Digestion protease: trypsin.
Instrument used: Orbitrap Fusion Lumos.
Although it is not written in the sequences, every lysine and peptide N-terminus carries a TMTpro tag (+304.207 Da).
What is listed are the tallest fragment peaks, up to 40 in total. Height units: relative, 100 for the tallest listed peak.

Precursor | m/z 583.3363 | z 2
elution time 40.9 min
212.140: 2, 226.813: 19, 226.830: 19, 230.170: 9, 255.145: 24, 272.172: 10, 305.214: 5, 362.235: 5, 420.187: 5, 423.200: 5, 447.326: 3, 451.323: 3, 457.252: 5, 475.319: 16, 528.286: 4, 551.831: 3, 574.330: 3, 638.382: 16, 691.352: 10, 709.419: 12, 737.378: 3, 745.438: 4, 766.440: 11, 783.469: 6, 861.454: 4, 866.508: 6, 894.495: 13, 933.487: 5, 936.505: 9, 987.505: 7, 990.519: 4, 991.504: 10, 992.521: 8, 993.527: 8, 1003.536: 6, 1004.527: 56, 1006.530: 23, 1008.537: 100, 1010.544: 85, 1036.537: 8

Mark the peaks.
* 255.145 = y2-NH3
* 272.172 = y2
* 305.214 = whole tag
* 362.235 = b1
* 420.187 = internal YAGQ
* 447.326 = a2
* 457.252 = y4
* 475.319 = b2
* 528.286 = y5
* 574.330 = p-H2O++
* 638.382 = b3
* 691.352 = y6
* 709.419 = b4
* 766.440 = b5
* 866.508 = a6
* 894.495 = b6

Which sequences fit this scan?
  GIYAGQPR | 99%